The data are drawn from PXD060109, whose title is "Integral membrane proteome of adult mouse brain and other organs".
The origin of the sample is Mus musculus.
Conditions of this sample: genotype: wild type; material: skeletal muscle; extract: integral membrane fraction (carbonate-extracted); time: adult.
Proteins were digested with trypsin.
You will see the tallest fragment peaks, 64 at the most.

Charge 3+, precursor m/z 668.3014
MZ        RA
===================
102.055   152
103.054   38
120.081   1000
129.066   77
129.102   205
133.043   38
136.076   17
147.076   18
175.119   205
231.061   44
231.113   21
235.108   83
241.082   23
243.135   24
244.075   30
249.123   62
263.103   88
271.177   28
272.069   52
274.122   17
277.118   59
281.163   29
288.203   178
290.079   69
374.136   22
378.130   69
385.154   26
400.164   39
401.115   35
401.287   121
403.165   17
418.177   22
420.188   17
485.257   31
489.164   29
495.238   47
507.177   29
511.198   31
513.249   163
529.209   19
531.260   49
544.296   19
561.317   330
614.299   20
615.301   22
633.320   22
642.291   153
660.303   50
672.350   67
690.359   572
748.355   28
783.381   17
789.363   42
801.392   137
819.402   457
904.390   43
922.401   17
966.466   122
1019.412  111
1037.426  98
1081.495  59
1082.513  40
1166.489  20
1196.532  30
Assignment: EC[+57.0215]KIEFDDFEEC[+57.0215]LLR (0.99)
Modified residues: carbamidomethylation on C2 and carbamidomethylation on C12
Calculated monoisotopic mass: 2001.8812 Da
Share of listed intensity explained: 86%
Cleavages seen: 13 of 14
Marked peaks:
m/z 102.055: a_1+
m/z 120.081: imm. F
m/z 133.043: imm. C(cam)
m/z 175.119: y_1+
m/z 231.061: DD internal
m/z 235.108: FD-CO internal
m/z 243.135: IE internal
m/z 249.123: EF-CO internal
m/z 263.103: FD internal
m/z 271.177: y_2-NH3+
m/z 272.069: b_2-H2O+
m/z 274.122: C[+57.0215]L internal
m/z 277.118: EF internal
m/z 281.163: y_4++
m/z 288.203: y_2+
m/z 290.079: b_2+
m/z 378.130: FDD internal
m/z 385.154: EC[+57.0215]L-H2O internal
m/z 400.164: b_3-H2O+
m/z 401.287: y_3+
m/z 403.165: EC[+57.0215]L internal
m/z 418.177: b_3+
m/z 513.249: b_4-H2O+
m/z 531.260: b_4+
m/z 544.296: y_4-NH3+
m/z 561.317: y_4+
m/z 642.291: b_5-H2O+
m/z 660.303: b_5+
m/z 672.350: y_5-H2O+
m/z 690.359: y_5+
m/z 789.363: b_6-H2O+
m/z 801.392: y_6-H2O+
m/z 819.402: y_6+
m/z 904.390: b_7-H2O+
m/z 922.401: b_7+
m/z 966.466: y_7+
m/z 1019.412: b_8-H2O+
m/z 1037.426: b_8+
m/z 1081.495: y_8+
m/z 1166.489: b_9-H2O+
m/z 1196.532: y_9+